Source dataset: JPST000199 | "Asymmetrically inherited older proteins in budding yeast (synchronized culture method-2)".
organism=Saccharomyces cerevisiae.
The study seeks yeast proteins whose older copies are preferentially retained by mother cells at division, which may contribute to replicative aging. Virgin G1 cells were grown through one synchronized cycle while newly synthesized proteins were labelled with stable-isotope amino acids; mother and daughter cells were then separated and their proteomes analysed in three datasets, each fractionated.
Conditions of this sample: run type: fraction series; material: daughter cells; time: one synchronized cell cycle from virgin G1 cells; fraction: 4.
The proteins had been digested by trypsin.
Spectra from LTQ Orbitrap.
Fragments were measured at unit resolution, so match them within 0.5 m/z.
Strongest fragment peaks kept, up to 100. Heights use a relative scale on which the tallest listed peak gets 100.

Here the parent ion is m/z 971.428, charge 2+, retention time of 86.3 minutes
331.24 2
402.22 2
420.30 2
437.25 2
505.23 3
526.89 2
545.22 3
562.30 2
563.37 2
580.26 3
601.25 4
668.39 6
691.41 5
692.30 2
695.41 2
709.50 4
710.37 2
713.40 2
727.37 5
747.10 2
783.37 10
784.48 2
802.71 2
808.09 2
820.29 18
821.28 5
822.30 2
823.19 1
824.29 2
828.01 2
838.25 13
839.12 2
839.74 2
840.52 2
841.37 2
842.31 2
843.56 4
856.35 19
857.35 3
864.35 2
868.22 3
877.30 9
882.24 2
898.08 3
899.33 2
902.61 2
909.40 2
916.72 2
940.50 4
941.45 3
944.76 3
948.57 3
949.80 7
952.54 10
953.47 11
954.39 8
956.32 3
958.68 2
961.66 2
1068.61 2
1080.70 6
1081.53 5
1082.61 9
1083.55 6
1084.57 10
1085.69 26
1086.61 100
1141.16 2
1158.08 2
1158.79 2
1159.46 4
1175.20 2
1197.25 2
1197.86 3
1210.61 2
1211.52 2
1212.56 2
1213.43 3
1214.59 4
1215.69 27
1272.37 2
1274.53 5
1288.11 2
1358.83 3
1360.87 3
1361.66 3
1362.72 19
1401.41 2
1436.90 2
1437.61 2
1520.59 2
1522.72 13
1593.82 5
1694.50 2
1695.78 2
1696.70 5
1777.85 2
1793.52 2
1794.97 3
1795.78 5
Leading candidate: STC[Carbamidomethyl]AC[Carbamidomethyl]FEPSLDYC[Carbamidomethyl]VVK[Label:13C(6)] - 0.99
Modifications: carbamidomethylation on C3, carbamidomethylation on C5, carbamidomethylation on C13 and a heavy SILAC label on K16
Chemical formula: C76[13C]6H126N20O28S3
Calculated mass: 1940.8414 Da
Backbone bonds with an ion: 7 of 15
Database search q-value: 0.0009
Precursor neutral mass: 1940.841 Da
Order not shown by the fragments: S1-T2, S9-K16
Peak assignments:
* 1086.61 = y9
* 1215.69 = y10
* 856.35 = b7
* 1362.72 = y11
* 838.25 = b7-H2O
* 1522.72 = y12
* 953.47 = b8
* 877.30 = y14^2
* 954.39 = b8 iso1
* 727.37 = b6
* 1593.82 = y13
* 857.35 = b7 iso1
* 580.26 = b5
* 562.30 = b5-H2O
* 331.24 = b3-H2O
* 839.12 = b7-H2O iso1